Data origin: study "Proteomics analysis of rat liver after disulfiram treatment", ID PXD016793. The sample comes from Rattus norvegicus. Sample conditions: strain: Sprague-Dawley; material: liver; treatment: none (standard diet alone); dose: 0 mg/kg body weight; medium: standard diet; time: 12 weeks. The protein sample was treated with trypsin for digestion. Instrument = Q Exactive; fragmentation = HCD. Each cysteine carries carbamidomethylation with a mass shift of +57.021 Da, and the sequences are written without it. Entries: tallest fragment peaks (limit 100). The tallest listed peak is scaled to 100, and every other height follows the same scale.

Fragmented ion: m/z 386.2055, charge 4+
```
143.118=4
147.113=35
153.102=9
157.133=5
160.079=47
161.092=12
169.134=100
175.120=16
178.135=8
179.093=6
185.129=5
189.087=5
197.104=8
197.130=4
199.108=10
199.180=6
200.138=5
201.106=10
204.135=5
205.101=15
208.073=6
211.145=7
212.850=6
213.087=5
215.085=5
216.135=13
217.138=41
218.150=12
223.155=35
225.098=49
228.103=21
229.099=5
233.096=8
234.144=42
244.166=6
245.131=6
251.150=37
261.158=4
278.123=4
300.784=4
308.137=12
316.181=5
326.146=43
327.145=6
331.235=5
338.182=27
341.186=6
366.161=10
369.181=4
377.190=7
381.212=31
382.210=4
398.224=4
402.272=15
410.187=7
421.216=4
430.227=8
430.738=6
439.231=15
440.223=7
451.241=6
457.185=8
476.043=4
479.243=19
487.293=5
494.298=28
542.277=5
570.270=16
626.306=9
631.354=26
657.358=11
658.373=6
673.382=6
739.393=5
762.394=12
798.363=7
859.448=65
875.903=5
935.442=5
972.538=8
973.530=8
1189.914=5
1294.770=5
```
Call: LMTSHLPMHLFSK
Confidence in the match: very strong, 99%
Next best: n/a
PTMs: none; Calculated monoisotopic mass: 1540.7894 Da; Mass error: +2.2 ppm; Matched intensity: 43%; Backbone bonds with an ion: 9 of 12; Residues the ladder does not order: L1-M2, T3-H5
Assignments: 859.448 y7+ | 326.146 internal TSH | 234.144 y2+ | 217.138 a2+ | 147.113 y1+ | 381.212 y3+ | 494.298 y4+ | 338.182 internal SHL | 631.354 y5+ | 479.243 internal HLPM | 570.270 b5+ | 439.231 internal TSHL | 216.135 y2-H2O+ | 308.137 internal TSH-H2O | 762.394 y6+ | 366.161 internal PMH | 626.306 internal PMHLF | 430.227 y7++ | 457.185 internal MTSH | 972.538 y8+ | 245.131 b2+ | 542.277 a5+ | 316.181 y5++